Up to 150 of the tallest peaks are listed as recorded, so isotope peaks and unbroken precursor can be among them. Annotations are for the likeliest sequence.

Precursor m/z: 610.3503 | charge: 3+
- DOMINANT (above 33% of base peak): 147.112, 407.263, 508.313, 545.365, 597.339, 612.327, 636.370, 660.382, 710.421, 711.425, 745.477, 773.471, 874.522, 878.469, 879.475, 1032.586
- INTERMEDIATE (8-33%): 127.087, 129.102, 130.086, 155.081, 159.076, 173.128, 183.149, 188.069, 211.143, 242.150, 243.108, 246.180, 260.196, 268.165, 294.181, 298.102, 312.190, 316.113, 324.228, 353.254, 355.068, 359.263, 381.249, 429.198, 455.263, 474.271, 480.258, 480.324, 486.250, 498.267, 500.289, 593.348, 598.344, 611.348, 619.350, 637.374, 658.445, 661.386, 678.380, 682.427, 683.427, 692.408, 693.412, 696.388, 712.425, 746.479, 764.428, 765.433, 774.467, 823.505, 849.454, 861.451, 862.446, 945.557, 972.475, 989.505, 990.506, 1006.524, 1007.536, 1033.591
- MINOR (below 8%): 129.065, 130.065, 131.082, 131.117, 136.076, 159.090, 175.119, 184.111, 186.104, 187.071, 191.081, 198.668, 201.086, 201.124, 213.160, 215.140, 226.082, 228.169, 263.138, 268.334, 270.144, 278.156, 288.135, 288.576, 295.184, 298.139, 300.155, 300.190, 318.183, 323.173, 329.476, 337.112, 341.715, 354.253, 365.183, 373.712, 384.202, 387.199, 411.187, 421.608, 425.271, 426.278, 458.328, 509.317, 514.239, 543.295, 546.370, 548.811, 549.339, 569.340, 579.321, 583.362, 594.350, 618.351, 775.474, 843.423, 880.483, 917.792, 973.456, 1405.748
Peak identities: 147.112 (y1 +K); 260.196 (y2 +L); 407.263 (y3 +F); 508.313 (y4 +T); 636.370 (y5 +Q); 764.428 (y6 +Q); 878.469 (y7 +N); 1006.524 (y8 +Q); 211.143 (b2 +LP); 324.228 (b3 +L); 425.271 (b4 +T); 710.421 (b6 +WV); 823.505 (b7 +L); 129.102 (y1-H2O); 130.086 (y1-NH3); 373.712 (y6-H2O++); 861.451 (y7-NH3); 989.505 (y8-NH3); 593.348 (b5-H2O); 692.408 (b6-H2O); 1405.748 (b12-NH3); 183.149 (a2); 682.427 (a6); 294.181 (int(PLT-H2O)); 312.190 (int(PLT)); 387.199 (int(TWV)); 455.263 (int(VLQN)); 498.267 (int(PLTW)); 597.339 (int(PLTWV)); 159.090 (imm(W)); 295.184 (int(PLT-H2O) M+1); 509.317 (y4 M+1); 594.350 (b5-H2O M+1); 598.344 (int(PLTWV) M+1); 637.374 (y5 M+1); 683.427 (a6 M+1); 693.412 (b6-H2O M+1); 711.425 (b6 M+1); 712.425 (b6 M+2); 765.433 (y6 M+1); 879.475 (y7 M+1); 880.483 (y7 M+2); 990.506 (y8-NH3 M+1); 1007.536 (y8 M+1)
First choice: LPLTWVLQNQQTFLK - 99%
Modifications: none | Chemical formula: C87H137N21O22 | Calculated mass: 1828.0247 Da | Explained intensity: 47% | Order taken from the database: L1-P2, W5-V6
Probably co-isolated: GPLIVDTVSAESLSVLVK (3+, m/z 609.69): 155.081 (b2); 246.180 (y2); 268.165 (b3); 359.263 (y3); 381.249 (b4); 545.365 (y5); 658.445 (y6); 696.388 (b7); 745.477 (y7); 874.522 (y8); 945.557 (y9); 1032.586 (y10)

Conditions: The sample comes from Homo sapiens. The sample: strain: K562; treatment: none (nuclear proteome); extract: nuclear extract, FASP digest; method: label-free, SAX fractionation; fraction: SAX pH 6. Digestion of the proteins employed trypsin. The technique used to fragment the peptides was HCD.